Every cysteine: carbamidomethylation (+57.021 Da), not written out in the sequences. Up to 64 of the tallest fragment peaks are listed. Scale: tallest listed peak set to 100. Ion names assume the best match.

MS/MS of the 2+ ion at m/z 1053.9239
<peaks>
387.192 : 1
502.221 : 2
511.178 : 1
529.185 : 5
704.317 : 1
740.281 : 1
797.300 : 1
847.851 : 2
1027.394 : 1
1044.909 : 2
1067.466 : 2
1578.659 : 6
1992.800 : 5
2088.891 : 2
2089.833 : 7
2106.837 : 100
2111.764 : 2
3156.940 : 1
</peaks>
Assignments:
m/z 387.192: y3+
m/z 502.221: y4+
m/z 704.317: y6+
m/z 1027.394: y8+
m/z 1578.659: y13+
m/z 1992.800: y17+
m/z 529.185: b5+
m/z 740.281: b7+
m/z 797.300: b8+
m/z 511.178: b5-H2O+
m/z 1044.909: precursor-H2O++
m/z 2106.837: precursor+
Top candidate: NPDSDPNGPWCYTTDPDR (probable, 90%)
PTMs: only the fixed ones
Elemental formula: C88H123N25O34S
Error: -2.5 ppm
Matched intensity: 89%
Bond coverage: 8 of 17
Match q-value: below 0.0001
Measured neutral mass: 2105.833 Da
Residues the ladder does not order: P2-D5, P6-N7, P9-W10, C11-Y12, P16-R18

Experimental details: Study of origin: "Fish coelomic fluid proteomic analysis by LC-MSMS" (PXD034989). Digestion was done with trypsin. Run on timsTOF Pro.